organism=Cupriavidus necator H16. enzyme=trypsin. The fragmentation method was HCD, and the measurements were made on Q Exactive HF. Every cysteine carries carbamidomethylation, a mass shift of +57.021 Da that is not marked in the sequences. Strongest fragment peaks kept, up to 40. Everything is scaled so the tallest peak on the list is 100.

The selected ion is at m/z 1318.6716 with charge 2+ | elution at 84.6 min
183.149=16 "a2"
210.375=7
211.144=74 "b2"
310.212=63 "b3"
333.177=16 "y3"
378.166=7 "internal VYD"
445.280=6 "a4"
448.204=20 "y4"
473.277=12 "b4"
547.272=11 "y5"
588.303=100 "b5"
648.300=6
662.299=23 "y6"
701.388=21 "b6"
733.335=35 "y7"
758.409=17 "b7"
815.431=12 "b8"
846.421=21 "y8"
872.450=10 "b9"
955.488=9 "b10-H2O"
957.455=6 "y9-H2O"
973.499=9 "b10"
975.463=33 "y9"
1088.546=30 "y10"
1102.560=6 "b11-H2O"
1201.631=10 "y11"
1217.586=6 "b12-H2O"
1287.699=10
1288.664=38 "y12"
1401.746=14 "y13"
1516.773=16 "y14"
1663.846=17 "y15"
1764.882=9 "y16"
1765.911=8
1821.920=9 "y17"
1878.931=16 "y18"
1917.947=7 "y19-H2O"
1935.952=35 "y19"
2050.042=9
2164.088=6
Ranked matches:
1) (+26)-IAVYDLGGGTFDISIIEIADVDGEK	90%
Share of listed intensity explained: 94%
Cleavages seen: 21 of 24
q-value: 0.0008
Source protein: Chaperone protein DnaK (dnaK, Q0K757)
Residues: 191-215